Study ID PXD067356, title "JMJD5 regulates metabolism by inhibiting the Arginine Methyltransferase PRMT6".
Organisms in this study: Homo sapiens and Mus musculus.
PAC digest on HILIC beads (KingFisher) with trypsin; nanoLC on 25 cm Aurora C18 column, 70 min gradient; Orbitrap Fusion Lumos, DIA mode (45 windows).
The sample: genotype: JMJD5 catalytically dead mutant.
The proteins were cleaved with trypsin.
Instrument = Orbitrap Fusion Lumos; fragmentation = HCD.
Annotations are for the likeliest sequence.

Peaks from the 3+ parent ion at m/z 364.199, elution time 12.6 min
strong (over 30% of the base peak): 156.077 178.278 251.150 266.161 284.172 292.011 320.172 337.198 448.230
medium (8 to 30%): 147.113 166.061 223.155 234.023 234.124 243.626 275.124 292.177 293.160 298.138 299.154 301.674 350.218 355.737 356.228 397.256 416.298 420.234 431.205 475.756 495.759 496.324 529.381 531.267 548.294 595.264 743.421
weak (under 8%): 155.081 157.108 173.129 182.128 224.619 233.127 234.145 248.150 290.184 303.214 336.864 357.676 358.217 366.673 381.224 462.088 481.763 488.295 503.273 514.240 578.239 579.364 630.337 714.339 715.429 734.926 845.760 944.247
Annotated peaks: 147.11 (y1 +K); 284.17 (y2 +H); 397.26 (y3 +I); 496.32 (y4 +V); 320.17 (b2 +RY); 448.23 (b3 +Q); 224.62 (b3++); 595.26 (b4 +M[Oxidation]); 298.14 (b4++); 266.16 (y2-H2O); 579.36 (y5-CH4SO); 431.21 (b3-NH3); 531.27 (b4-CH4SO); 578.24 (b4-NH3); 630.34 (b5-CH4SO); 743.42 (b6-CH4SO); 292.18 (a2); 420.23 (a3); 350.22 (internal-VIH)
Proposed peptide: RYQM[Oxidation]VIHK - 0.99
Formula: C48H79N15O12S
Theoretical neutral mass: 1089.5753 Da
Bond coverage: 6 of 7
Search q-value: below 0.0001
Source protein: Arginyl-tRNA--protein transferase 1 (ATE1, O95260)
Location: 297-304
Observed mass: 1089.575 Da
Residues whose order the peaks leave open: R1-Y2